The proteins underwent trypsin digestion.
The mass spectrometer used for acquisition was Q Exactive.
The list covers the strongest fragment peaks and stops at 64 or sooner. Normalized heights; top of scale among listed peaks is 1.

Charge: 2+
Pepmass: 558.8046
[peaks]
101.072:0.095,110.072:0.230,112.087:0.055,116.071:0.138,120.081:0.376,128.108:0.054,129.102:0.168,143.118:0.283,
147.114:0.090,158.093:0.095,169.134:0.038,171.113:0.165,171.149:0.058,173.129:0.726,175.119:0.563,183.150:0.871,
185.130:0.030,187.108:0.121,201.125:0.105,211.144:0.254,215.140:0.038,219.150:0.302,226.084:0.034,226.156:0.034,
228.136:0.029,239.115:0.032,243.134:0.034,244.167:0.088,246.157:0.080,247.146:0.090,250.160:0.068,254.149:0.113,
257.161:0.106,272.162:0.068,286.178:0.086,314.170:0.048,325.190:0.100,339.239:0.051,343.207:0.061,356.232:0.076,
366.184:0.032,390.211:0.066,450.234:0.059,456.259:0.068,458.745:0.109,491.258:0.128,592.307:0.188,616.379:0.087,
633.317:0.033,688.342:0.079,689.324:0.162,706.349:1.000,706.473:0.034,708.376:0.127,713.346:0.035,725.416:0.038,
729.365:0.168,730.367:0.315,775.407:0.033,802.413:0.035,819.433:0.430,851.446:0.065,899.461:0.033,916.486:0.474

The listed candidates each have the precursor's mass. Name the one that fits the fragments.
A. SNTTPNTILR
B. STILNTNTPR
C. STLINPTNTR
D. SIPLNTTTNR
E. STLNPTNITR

Choice D (SIPLNTTTNR). Matched fragment ions of the b and y series: 2 for A, 1 for B, 3 for C, 9 for D and 1 for E.

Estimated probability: 0.99
Ion assignments:
Imm-R-NH3	112.09
y1-NH3	158.09
a2	173.13
y1	175.12
int. IP-CO	183.15
b2	201.13
int. IP	211.14
int. LN	228.14
int. PLN	325.19
y3	390.21
y8-NH3^2	450.23
y8^2	458.75
y4	491.26
y5	592.31
y6-H2O	688.34
y6-NH3	689.32
y6	706.35
y7-NH3	802.41
y7	819.43
y8-NH3	899.46
y8	916.49